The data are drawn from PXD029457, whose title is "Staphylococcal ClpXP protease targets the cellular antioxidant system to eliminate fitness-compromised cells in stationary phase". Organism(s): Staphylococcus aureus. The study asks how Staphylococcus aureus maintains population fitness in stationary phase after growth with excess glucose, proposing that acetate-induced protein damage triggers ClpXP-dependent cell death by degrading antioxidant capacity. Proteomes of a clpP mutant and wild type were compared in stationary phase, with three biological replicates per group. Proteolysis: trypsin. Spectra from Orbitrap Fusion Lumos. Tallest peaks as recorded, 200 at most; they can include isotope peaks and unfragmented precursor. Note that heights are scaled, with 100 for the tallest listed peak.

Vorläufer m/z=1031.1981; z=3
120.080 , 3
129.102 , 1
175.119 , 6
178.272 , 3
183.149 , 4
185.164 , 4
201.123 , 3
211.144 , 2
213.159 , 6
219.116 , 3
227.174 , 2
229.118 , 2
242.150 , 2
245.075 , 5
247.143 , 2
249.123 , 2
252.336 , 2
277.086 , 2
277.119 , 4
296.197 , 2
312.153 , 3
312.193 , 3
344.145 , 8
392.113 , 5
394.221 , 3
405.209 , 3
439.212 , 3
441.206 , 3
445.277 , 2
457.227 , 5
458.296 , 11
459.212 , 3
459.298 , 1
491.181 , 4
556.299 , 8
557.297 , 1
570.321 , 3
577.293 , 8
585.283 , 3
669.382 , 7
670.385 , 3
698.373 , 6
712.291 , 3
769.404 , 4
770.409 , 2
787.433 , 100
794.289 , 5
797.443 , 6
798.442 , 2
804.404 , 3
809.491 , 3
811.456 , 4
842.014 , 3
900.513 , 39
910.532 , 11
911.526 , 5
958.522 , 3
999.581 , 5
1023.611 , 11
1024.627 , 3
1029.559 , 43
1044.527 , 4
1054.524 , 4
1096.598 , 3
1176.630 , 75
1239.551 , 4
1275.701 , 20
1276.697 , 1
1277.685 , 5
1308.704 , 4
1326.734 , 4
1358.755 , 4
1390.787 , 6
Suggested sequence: VILN[+0.9840]DILQISSEVDEM[+15.9949]VFELPITATER
P(correct): 0.95
Could also be: none in contention
Formula: C136H223N31O48S | Share of listed intensity explained: 77% | Measured neutral mass: 3090.572 Da | Order not shown by the fragments: V1-I2, L3-D5, L7-Q8, S10-E12, V13-M16, P21-I22, T23-A24, T25-E26
Matched peaks: F immonium (120.080); y1 (175.119); LP-CO internal (183.149); a2 (185.164); IS internal (201.123); LP internal (211.144); b2 (213.159); IL internal (227.174); LN[+0.9840] internal (229.118); LQ internal (242.150); DE internal (245.075); VF internal (247.143); FE-CO internal (249.123); EM[+15.9949] internal (277.086); FE internal (277.119); PIT internal (312.193); LN[+0.9840]D internal (344.145); DEM[+15.9949] internal (392.113); y7^2 (394.221); y3 (405.209); ILN[+0.9840]D internal (457.227); y4-NH3 (459.212); VDEM[+15.9949] internal (491.181); b5 (556.299); b5+i (557.297); y5 (577.293); b6 (669.382); b6+i (670.385); y7 (787.433); y8 (900.513); b8 (910.532); b9 (1023.611); y9 (1029.559); y10 (1176.630); y11 (1275.701); y11+i (1276.697); b12-H2O (1308.704); b12 (1326.734)